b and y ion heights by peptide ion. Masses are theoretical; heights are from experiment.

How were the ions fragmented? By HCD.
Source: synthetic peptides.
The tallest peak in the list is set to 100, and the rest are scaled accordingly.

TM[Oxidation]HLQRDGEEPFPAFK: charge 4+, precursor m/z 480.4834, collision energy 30
147.113	14	y1
231.639	20	y4++
249.090	5	b2
294.181	23	y2
353.700	4	y6++
365.218	14	y3
386.149	5	b3
405.180	6	b10+++
462.271	82	y4
478.224	3	b8++
499.233	4	b4
511.253	3	y9++
542.746	29	b9++
607.267	100	b10++
609.340	6	y5
627.292	2	b5
655.793	18	b11++
706.392	5	y6

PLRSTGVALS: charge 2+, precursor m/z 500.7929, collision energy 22
106.050	4	y1
211.144	1	b2
219.134	19	y2
290.171	4	y3
306.677	1	b6++
356.211	7	b7++
367.245	1	b3
391.730	90	b8++
448.272	77	b9++
454.277	1	b4
547.309	1	y6
555.325	1	b5
612.346	2	b6
634.341	1	y7
711.415	21	b7
782.452	100	b8
790.442	2	y8
895.536	8	b9
903.526	1	y9

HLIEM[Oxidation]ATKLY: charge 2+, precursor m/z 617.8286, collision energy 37
182.081	13	y1
251.150	100	b2
295.165	12	y2
320.660	10	b5++
364.234	27	b3
406.702	2	b7++
423.260	12	y3
493.277	25	b4
524.308	4	y4
527.292	3	b9++
549.299	1	y9++
595.345	1	y5
640.312	20	b5
711.349	20	b6
742.380	3	y6
812.397	18	b7
940.492	4	b8
984.507	4	y8
1097.591	1	y9

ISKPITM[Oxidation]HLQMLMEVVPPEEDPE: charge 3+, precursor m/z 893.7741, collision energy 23
148.060	1	y1
201.123	1	b2
245.113	67	y2
360.140	10	y3
648.844	2	b11++
705.386	4	b12++
715.278	4	y6
770.906	7	b13++
812.331	100	y7
835.427	34	b14++
884.962	60	b15++
911.399	4	y8
934.496	48	b16++
983.022	4	b17++
1096.070	2	b19++
1160.591	3	b20++
1218.105	9	b21++
1540.805	2	b13
1768.916	1	b15
1867.984	13	b16

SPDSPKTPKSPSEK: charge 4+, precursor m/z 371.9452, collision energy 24
147.113	10	y1
185.092	13	b2
230.624	25	y4++
258.145	3	y7+++
274.140	11	y5++
276.155	3	y2
291.827	1	y8+++
300.119	9	b3
313.503	9	b9+++
342.514	5	b10+++
357.177	1	b7++
363.187	13	y3
366.877	3	y10+++
374.865	1	b11+++
386.714	18	y7++
387.151	3	b4
395.887	5	y11+++
405.703	1	b8++
434.230	15	y12+++
437.237	8	y8++
446.889	1	b13+++
460.240	32	y4
466.581	100	y13+++
469.751	12	b9++
501.285	2	y9++
513.267	2	b10++
547.272	16	y5
549.811	15	y10++
561.793	2	b11++
593.327	15	y11++
605.309	1	b12++
650.841	17	y12++
675.367	3	y6
713.346	3	b7
772.420	9	y7
873.468	2	y8
938.494	1	b9

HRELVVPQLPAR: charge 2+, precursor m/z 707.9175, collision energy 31
175.119	77	y1
294.167	50	b2
343.209	26	y3
423.210	16	b3
456.293	5	y4
480.275	23	b8++
536.294	9	b4
536.817	12	b9++
635.362	18	b5
639.388	32	y11++
681.404	71	y6
734.431	61	b6
780.473	26	y7
879.541	25	y8
959.542	18	b8
992.625	34	y9
1072.626	41	b9
1121.668	100	y10
1240.716	21	b11

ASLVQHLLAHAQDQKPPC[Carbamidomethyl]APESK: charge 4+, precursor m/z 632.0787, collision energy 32
147.113	16	y1
159.076	16	b2
234.145	74	y2
272.160	35	b3
371.229	13	b4
375.219	2	b7++
394.684	9	y7++
443.210	86	y8++
460.240	27	y4
507.258	5	y9++
531.277	10	y5
531.588	8	y14+++
535.809	13	b10++
571.287	12	y10++
579.985	4	b16+++
592.961	6	y16+++
612.336	2	b17+++
628.801	7	y11++
630.656	7	y17+++
635.357	5	b12++
636.346	11	b6
665.679	3	b18+++
676.342	46	y18+++
689.358	5	b19+++
691.308	9	y6
692.870	19	b13++
719.029	11	y19+++
721.709	3	b20+++
728.348	23	y13++
749.430	14	b7
752.051	23	y20+++
756.900	12	b14++
764.723	18	b21+++
788.361	39	y7
789.746	10	y21+++
796.878	13	y14++
818.757	4	y22+++
820.947	10	b15++
832.396	13	y15++
862.515	9	b8
885.413	100	y8
888.939	19	y16++
933.552	17	b9
945.481	16	y17++
1013.508	5	y9
1014.010	7	y18++
1033.534	3	b19++
1070.611	4	b10
1141.567	4	y10
1256.594	3	y11

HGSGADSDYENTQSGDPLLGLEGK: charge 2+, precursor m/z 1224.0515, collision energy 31
147.113	4	y1
195.088	20	b2
204.134	26	y2
282.120	6	b3
333.177	22	y3
339.141	3	b4
410.178	9	b5
446.261	13	y4
503.282	63	y5
525.205	26	b6
612.237	4	b7
616.366	35	y6
617.734	2	b12++
681.763	1	b13++
725.279	2	b14++
727.264	23	b8
729.451	3	y7
811.303	2	b16++
826.503	100	y8
859.830	4	b17++
890.328	12	b9
916.372	3	b18++
941.530	4	y9
972.914	1	b19++
998.552	7	y10
1019.370	16	b10
1085.584	11	y11
1133.413	9	b11
1155.522	1	y23++
1213.642	4	y12
1234.461	6	b12
1314.690	5	y13
1362.519	8	b13
1428.733	5	y14
1449.551	4	b14
1506.573	3	b15
1557.776	4	y15
1621.600	34	b16
1720.839	4	y16
1831.737	3	b18
1922.898	2	y18
1944.821	3	b19

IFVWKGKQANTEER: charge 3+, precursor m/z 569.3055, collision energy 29
175.119	5	y1
261.160	43	b2
304.162	9	y2
360.228	7	b3
424.199	1	y7++
433.204	2	y3
488.246	3	y8++
494.292	1	b8++
516.757	13	y9++
529.811	1	b9++
534.252	5	y4
546.307	1	b4
580.805	41	y10++
586.832	1	b10++
648.295	8	y5
673.844	63	y11++
701.878	1	b12++
719.332	11	y6
723.378	100	y12++
796.913	46	y13++
847.390	8	y7
859.519	1	b7
975.485	2	y8
1032.507	14	y9
1160.602	3	y10

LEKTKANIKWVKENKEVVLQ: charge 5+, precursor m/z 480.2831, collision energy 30
147.076	100	y1
243.134	68	b2
260.160	20	y2
342.882	3	b9+++
371.229	4	b3
437.931	4	b11+++
449.771	8	b8++
472.277	8	b4
480.629	8	b12+++
513.819	34	b9++
600.012	18	y15+++
600.372	16	b5
604.356	23	b15+++
606.859	19	b10++
642.711	15	y16+++
647.370	60	b16+++
656.393	32	b11++
676.393	9	y17+++
680.393	99	b17+++
713.416	84	b18+++
719.091	8	y18+++
720.440	8	b12++
784.962	9	b13++
785.452	19	b7
841.983	9	b14++
898.536	14	b8
899.515	13	y15++
970.552	6	b16++
1020.086	5	b17++

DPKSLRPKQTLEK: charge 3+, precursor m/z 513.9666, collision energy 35
147.113	21	y1
213.087	3	b2
276.155	8	y2
341.182	1	b3
349.203	1	b6++
389.239	2	y3
422.250	1	y7++
428.214	1	b4
490.287	2	y4
500.301	2	y8++
525.806	1	b9++
556.843	6	y9++
600.359	100	y10++
618.346	1	y5
632.872	1	b11++
664.406	54	y11++
697.394	3	b12++
697.399	3	b6
712.933	5	y12++
843.493	3	y7
1199.711	1	y10

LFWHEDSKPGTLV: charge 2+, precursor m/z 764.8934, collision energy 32
231.170	6	y2
261.160	20	b2
447.239	6	b3
486.292	60	y5
541.777	100	y10++
584.298	16	b4
614.387	10	y6
634.817	57	y11++
649.812	5	b11++
701.419	22	y7
706.354	7	b12++
708.351	19	y12++
713.341	17	b5
816.446	24	y8
828.367	16	b6
915.400	9	b7
945.489	51	y9
1043.495	15	b8
1082.548	43	y10
1197.569	3	b10
1268.627	10	y11

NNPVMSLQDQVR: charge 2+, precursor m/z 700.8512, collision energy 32
175.119	19	y1
229.093	32	b2
274.187	4	y2
326.146	17	b3
402.246	18	y3
423.227	1	y7++
425.214	9	b4
517.273	14	y4
556.255	1	b5
586.808	30	y10++
645.331	25	y5
758.416	21	y6
845.448	70	y7
976.488	100	y8
999.456	2	b9
1075.556	24	y9
1172.609	59	y10

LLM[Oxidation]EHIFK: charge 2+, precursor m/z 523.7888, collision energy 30
147.113	28	y1
227.175	34	b2
294.181	35	y2
320.660	1	b5++
374.211	5	b3
377.202	1	b6++
407.265	12	y3
410.705	26	y6++
467.247	61	y7++
503.253	2	b4
544.324	18	y4
640.312	22	b5
673.367	29	y5
753.396	16	b6
820.402	100	y6
900.465	10	b7
933.486	27	y7